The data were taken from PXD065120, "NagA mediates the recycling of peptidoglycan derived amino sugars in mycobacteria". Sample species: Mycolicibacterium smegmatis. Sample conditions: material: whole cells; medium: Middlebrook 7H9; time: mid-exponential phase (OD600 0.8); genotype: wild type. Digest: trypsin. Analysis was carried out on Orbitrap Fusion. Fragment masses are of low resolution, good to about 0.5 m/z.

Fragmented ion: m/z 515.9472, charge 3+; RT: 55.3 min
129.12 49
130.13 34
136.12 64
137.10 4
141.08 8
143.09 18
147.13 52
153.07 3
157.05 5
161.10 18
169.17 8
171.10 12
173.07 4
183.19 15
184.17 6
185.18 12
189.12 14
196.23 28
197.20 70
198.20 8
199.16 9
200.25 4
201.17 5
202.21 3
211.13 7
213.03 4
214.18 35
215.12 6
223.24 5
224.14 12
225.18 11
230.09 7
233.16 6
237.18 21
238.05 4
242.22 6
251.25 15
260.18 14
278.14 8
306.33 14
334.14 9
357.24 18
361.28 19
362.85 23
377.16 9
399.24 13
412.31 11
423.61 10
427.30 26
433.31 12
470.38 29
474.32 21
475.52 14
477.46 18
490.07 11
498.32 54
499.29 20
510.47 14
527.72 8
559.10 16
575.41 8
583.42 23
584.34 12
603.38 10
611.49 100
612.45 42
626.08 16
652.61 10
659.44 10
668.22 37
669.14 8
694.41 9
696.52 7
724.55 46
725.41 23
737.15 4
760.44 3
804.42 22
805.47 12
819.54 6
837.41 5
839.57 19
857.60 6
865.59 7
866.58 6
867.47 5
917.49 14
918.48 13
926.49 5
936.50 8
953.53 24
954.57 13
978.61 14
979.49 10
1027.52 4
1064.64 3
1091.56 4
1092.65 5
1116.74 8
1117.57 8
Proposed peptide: QLSTYNDLHLTLK (99%)
Modified residues: none
Elemental formula: C69H112N18O22
Calculated monoisotopic mass: 1544.8199 Da
Error: -0.1 ppm
Matched intensity: 43%
From protein: DNA protection during starvation protein (dps, A0R692)
Protein's organism: Mycolicibacterium smegmatis
Order not fixed by the main ion series: Q1-T4
Peak identities: y1-H2O+ 129.12; imm(Y) 136.12; y1+ 147.13; a2+ 214.18; b2-H2O+ 224.14; y2+ 260.18; y5++ 306.33; y3+ 361.28; y6++ 362.85; y4+ 474.32; y8++ 477.46; y9++ 559.10; y5+ 611.49; y5+ isotope 612.45; y6+ 724.55; y6+ isotope 725.41; b7-H2O+ 804.42; b7-H2O+ isotope 805.47; y7+ 839.57; b8-H2O+ 917.49; y8-NH3+ 936.50; y8+ 953.53; y8+ isotope 954.57; y9+ 1116.74